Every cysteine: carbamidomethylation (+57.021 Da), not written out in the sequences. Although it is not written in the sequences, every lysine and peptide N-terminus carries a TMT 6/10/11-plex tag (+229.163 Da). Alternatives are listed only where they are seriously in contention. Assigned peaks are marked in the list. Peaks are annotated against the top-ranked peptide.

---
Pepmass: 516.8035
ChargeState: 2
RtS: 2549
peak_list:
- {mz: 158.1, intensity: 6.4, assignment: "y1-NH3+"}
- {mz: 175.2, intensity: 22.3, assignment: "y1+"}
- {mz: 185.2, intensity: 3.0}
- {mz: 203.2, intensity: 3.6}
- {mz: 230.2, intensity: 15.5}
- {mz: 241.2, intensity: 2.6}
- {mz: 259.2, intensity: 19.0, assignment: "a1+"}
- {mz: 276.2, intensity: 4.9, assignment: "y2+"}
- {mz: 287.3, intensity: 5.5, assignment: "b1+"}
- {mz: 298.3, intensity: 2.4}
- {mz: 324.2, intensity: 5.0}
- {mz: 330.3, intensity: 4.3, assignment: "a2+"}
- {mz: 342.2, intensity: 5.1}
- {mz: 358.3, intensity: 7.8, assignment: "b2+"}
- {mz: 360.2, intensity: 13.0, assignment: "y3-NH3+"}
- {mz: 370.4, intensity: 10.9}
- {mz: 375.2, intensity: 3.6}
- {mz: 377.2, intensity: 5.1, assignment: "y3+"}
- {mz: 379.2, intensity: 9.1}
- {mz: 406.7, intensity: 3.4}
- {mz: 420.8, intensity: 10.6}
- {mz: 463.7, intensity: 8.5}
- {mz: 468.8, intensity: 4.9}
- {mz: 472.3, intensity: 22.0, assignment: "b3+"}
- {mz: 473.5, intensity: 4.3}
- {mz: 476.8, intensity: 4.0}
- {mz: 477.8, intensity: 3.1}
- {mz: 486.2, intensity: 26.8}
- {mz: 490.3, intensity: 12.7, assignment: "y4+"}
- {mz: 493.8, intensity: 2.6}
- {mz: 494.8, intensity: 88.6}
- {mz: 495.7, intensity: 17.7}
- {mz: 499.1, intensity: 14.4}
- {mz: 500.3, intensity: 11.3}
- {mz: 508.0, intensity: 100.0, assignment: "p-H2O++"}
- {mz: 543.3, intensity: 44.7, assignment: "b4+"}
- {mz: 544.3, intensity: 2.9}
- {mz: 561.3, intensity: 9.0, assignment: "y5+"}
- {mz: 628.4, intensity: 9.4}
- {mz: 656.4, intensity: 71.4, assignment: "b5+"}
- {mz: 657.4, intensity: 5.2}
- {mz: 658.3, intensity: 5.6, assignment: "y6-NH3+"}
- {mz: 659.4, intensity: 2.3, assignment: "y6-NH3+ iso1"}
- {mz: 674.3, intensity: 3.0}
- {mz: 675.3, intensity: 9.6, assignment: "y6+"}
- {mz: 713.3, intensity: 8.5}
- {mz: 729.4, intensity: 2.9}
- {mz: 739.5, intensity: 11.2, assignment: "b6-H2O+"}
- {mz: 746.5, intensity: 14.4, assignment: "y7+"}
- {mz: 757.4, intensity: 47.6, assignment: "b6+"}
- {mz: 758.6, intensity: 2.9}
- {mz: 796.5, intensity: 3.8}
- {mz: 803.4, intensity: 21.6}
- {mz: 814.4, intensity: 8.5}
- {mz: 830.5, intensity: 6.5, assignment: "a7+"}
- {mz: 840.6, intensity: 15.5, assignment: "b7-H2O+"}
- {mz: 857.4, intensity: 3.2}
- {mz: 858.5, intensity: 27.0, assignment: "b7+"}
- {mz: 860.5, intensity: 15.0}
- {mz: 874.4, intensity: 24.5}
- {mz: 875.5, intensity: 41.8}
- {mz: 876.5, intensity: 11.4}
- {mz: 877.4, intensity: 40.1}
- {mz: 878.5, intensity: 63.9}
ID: GANALTTR
Assignment confidence: near certain, 99%
PTMs: only the fixed ones; Formula: C40[13C]4H78N13[15N]O14; Error: -0.2 ppm; Bonds covered: 7 of 7; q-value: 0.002; Organism: Paratrimastix pyriformis; Cleavage: one end was not made by the enzyme; Order not shown by the fragments: none

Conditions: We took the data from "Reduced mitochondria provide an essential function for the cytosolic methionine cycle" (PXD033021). The material is from Paratrimastix pyriformis. Experimental condition: material: cells; tmt channels: differential centrifugation subcellular fractions (LOPIT). Protease: trypsin. Spectra from Orbitrap Fusion, fragmentation method CID. Fragment masses are of low resolution, good to about 0.5 m/z.